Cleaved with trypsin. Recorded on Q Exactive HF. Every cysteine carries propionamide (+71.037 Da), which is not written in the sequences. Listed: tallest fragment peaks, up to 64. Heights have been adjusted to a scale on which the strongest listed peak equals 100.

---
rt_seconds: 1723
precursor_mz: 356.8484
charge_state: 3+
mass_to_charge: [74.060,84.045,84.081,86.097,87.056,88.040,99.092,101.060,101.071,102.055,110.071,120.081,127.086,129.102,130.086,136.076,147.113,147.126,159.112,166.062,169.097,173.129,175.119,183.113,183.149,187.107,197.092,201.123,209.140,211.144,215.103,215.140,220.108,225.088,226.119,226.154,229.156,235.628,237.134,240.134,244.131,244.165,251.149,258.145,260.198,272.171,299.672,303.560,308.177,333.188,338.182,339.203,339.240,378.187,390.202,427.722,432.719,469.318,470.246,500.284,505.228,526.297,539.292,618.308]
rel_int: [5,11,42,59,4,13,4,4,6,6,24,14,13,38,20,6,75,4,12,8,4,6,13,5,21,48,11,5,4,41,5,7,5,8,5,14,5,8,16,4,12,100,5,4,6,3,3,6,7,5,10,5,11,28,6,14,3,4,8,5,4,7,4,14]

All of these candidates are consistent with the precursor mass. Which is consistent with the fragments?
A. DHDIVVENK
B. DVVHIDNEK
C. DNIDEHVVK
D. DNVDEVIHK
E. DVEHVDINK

B, sequence DVVHIDNEK. Matched ions (b and y): 3 for A, 9 for B, 3 for C, 2 for D and 4 for E.

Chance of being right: 99%
Labelled peaks:
74.060 → y(1) 2+
84.045 → imm E-H2O
84.081 → imm K-NH3
86.097 → imm L/I
87.056 → imm N
88.040 → a(1)
102.055 → imm E
110.071 → imm H
129.102 → y(1)-H2O
130.086 → y(1)-NH3
147.113 → y(1)
187.107 → a(2)
197.092 → b(2)-H2O
215.103 → b(2)
226.119 → b(4) 2+
258.145 → y(2)-H2O
378.187 → y(6) 2+
390.202 → y(3)
427.722 → y(7) 2+
505.228 → y(4)
618.308 → y(5)